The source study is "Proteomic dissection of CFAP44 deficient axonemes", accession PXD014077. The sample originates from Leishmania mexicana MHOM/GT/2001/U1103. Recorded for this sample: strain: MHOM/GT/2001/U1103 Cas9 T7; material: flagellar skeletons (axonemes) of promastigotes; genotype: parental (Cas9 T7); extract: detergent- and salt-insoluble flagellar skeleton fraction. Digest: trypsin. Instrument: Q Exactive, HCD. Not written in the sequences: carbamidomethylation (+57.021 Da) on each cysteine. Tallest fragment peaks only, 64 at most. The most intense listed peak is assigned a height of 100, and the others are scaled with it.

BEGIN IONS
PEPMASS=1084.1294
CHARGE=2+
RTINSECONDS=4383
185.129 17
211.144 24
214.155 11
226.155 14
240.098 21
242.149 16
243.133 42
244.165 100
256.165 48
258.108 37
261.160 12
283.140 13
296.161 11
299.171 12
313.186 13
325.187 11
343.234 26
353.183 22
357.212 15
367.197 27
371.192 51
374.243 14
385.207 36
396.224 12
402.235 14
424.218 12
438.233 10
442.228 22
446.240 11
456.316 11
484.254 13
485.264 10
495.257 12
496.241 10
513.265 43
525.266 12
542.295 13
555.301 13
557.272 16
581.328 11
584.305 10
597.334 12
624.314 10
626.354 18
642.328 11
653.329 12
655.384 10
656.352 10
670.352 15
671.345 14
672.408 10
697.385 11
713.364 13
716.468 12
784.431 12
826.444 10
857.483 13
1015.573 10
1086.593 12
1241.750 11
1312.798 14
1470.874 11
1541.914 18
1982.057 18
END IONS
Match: AALEQIASAAVQNALFLLVPK (prob. 99%)
Molecular formula: C100H167N25O28 | Share of listed intensity explained: 54%
Assignments: 226.155 -> y2-H2O, 242.149 -> int AAV, 244.165 -> y2, 256.165 -> b3, 299.171 -> int AVQ, 313.186 -> int QIA, 343.234 -> y3, 353.183 -> int LEQ-H2O, 357.212 -> a4, 367.197 -> b4-H2O, 371.192 -> int LEQ, 374.243 -> int LFL, 385.207 -> b4, 442.228 -> int ALEQ, 446.240 -> int NALF, 456.316 -> y4, 495.257 -> b5-H2O, 496.241 -> b5-NH3, 513.265 -> b5, 626.354 -> b6, 697.385 -> b7, 716.468 -> y6, 784.431 -> b8, 1241.750 -> y11, 1312.798 -> y12, 1470.874 -> y14, 1541.914 -> y15